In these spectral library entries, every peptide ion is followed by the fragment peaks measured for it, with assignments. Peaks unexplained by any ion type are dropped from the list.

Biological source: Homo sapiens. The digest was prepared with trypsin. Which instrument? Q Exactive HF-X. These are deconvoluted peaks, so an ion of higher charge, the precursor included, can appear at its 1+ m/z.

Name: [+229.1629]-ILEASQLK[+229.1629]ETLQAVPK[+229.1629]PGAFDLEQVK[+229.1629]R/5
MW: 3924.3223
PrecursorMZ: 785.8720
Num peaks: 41
101.071 7 Q immonium
102.055 4 E immonium
120.081 75 F immonium
169.134 14 internal VP-CO
175.119 24 y1
197.129 16 internal VP
215.140 3 internal TL
230.171 75 intact tag
242.151 3 internal QL
268.166 4 internal AVP
315.260 9 a1
343.255 13 b1
455.319 7 internal PK[+229.1629]
456.341 4 b2
585.383 9 b3
656.421 7 b4
725.444 3 b5-H2O
743.453 4 b5
759.506 15 y4
871.511 9 b6
942.573 10 b13(2+)
984.599 5 b7
1001.633 48 y6
1116.652 4 y7
1341.854 13 b8
1470.901 11 b9
1488.841 45 y11
1527.927 4 y21(2+)
1571.958 75 b10
1685.030 12 b11
1813.091 22 b12
1926.128 3 y13-NH3
1943.155 100 y13
1983.196 15 b14
2042.221 9 y14
2241.316 3 y16
2409.513 3 a16
2437.507 19 b16
2924.714 14 b21
3583.095 7 y26
3751.202 11 b26
Confidence: near certain, 99%

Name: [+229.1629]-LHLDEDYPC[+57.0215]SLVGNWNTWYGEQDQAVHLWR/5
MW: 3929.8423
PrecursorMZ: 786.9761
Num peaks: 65
101.071 5 Q immonium
102.055 5 E immonium
110.071 13 H immonium
133.043 2 C(cam) immonium
136.076 33 Y immonium
159.092 55 W immonium
173.129 3 internal SL-CO
175.119 14 y1
187.072 3 internal GE
198.088 2 internal NT-H2O
201.124 4 internal SL
216.098 5 internal NT
221.093 3 internal YG
223.156 2 internal HL-CO
227.067 2 internal DE-H2O
229.119 2 internal LD
230.096 7 internal PC[+57.0215]-CO
230.171 16 intact tag
240.661 3 b2(2+)
244.093 4 internal QD
245.077 3 internal DE
251.151 5 internal HL
258.092 12 internal PC[+57.0215]
260.140 5 internal TW-CO
288.135 5 internal TW
301.130 5 internal NW
315.131 3 internal GEQ
327.113 11 internal PC[+57.0215]S-H2O
343.255 9 b1
345.123 9 internal PC[+57.0215]S
361.199 14 y2
384.168 2 internal WNT-H2O
402.178 3 internal WNT
452.319 2 a2
458.208 4 internal PC[+57.0215]SL
474.284 14 y3
480.314 17 b2
593.399 7 b3
594.317 2 y4-NH3
611.343 25 y4
708.426 28 b4
710.411 8 y5
781.448 9 y6
809.473 3 a5
837.469 12 b5
909.508 9 y7
934.485 6 b6-H2O
952.496 100 b6
1024.535 8 y8
1087.565 21 a7
1097.551 3 b7-H2O
1115.560 49 b7
1135.569 4 y9-NH3
1152.594 6 y9
1212.614 8 b8
1263.625 2 y10-H2O
1281.636 9 y10
1338.657 18 y11
1344.652 2 a9
1372.645 3 b9
1441.665 7 b10-H2O
1459.676 3 b10
1501.723 12 y12
1554.750 3 b11-H2O
1687.799 3 y13
Confidence: near certain, 99%